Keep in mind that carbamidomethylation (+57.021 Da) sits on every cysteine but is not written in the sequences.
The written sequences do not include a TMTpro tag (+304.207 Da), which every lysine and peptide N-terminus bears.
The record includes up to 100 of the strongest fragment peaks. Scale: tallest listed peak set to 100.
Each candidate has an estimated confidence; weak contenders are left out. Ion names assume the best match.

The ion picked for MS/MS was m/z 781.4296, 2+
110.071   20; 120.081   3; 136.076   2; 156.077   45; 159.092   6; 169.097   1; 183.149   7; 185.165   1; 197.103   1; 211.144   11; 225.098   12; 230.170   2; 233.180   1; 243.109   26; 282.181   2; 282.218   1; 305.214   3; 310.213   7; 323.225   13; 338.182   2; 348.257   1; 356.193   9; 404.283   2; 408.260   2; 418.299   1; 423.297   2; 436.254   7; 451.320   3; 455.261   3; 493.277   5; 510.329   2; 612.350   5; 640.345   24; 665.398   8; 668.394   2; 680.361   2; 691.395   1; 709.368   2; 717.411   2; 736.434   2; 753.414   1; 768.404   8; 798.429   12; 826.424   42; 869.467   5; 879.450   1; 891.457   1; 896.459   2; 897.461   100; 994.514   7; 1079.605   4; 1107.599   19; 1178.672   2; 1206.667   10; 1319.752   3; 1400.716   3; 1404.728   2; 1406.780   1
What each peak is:
- y1, 156.08
- y2, 243.11
- y3, 356.19
- y4, 455.26
- y6, 665.40
- y7, 736.43
- b1, 436.25
- b2, 493.28
- b3, 640.35
- b4, 826.42
- b5, 897.46
- b6, 994.51
- b7, 1107.60
- b8, 1206.67
- b9, 1319.75
- b10, 1406.78
- y2-H2O, 225.10
- y3-H2O, 338.18
- b5-H2O, 879.45
- a1, 408.26
- a3, 612.35
- a4, 798.43
- a5, 869.47
- a7, 1079.61
- a8, 1178.67
- int AP, 169.10
- int PL-CO, 183.15
- int PL, 211.14
- int APL, 282.18
- int PLV, 310.21
- int PLVL, 423.30
- int PLVLS, 510.33
- imm. H, 110.07
- imm. F, 120.08
- imm. W, 159.09
- whole tag, 305.21
Ranking:
1. MGFWAPLVLSH - near certain, 99%
Modified residues: only the fixed ones
Precursor error: -0.1 ppm
Matched intensity: 89%
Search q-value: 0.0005
Termini: one end was not made by the enzyme
Order taken from the database: none

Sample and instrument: This sample is of Rattus norvegicus origin. The sample: material: hippocampus; time: aged (70 weeks old at start); tmt mix: ethanol gavage and water gavage rats; fraction: 1. Digested with trypsin. Acquisition instrument: Q Exactive HF.